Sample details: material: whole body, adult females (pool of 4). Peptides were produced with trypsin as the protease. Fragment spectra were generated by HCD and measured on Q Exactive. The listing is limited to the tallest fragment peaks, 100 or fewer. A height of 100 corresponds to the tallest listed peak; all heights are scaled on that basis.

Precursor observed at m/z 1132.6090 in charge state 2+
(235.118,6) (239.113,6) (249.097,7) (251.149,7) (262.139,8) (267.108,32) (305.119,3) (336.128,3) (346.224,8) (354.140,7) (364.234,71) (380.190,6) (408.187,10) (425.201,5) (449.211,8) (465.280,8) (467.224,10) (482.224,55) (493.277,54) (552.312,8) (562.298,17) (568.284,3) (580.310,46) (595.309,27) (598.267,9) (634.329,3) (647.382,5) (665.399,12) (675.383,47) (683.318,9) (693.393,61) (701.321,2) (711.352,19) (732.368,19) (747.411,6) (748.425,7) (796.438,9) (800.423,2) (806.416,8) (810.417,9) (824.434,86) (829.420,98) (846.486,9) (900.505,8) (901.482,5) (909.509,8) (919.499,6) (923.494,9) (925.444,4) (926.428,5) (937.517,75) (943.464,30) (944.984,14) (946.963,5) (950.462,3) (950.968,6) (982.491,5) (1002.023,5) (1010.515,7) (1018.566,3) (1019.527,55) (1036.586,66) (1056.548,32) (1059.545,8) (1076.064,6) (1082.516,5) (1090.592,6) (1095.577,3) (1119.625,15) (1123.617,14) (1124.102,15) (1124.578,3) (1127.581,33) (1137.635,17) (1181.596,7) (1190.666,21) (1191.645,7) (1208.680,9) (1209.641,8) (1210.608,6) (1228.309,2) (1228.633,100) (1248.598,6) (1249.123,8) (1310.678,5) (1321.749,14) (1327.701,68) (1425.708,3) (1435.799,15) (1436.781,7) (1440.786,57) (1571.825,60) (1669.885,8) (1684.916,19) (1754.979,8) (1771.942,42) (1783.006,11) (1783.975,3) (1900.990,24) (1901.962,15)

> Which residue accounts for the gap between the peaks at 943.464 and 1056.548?
Taking the difference yields 113.084, in agreement with leucine or isoleucine (L/I), residue mass 113.084.

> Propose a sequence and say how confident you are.
LLHESLMLVTALNPHIGYDK, 0.99

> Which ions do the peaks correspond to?
m/z 1228.63: y11
m/z 829.42: y7
m/z 824.43: b7
m/z 937.52: b8
m/z 364.23: b3
m/z 1327.70: y12
m/z 1036.59: b9
m/z 693.39: b6
m/z 1571.83: y14
m/z 1440.79: y13
m/z 482.22: y4
m/z 1019.53: y18 2+
m/z 493.28: b4
m/z 675.38: b6-H2O
m/z 580.31: b5
m/z 1771.94: y16
m/z 1127.58: y10
m/z 1056.55: y9
m/z 267.11: internal-HE
m/z 943.46: y8
m/z 595.31: y5
m/z 1900.99: y17
m/z 1190.67: b11-H2O
m/z 1684.92: y15
m/z 732.37: y6
m/z 562.30: b5-H2O
m/z 1137.64: b10
m/z 1435.80: b13
m/z 1124.10: precursor-NH3 2+
m/z 1119.63: b10-H2O
m/z 1321.75: b12
m/z 665.40: a6
m/z 1783.01: b16
m/z 467.22: internal-LHES
m/z 683.32: internal-PHIGYD
m/z 1208.68: b11
m/z 796.44: a7
m/z 806.42: b7-H2O
m/z 465.28: a4
m/z 346.22: b3-H2O
m/z 552.31: a5
m/z 262.14: y2
m/z 354.14: internal-HES
m/z 249.10: internal-HE-H2O
m/z 251.15: internal-LH
m/z 1010.52: y18-H2O 2+
m/z 235.12: internal-PH
m/z 919.50: b8-H2O
m/z 239.11: internal-HE-CO
m/z 380.19: internal-LHE
m/z 1076.06: y19 2+
m/z 425.20: y3
m/z 1310.68: y12-NH3
m/z 568.28: internal-PHIGY
m/z 336.13: internal-HES-H2O
m/z 1018.57: b9-H2O

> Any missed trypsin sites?
None.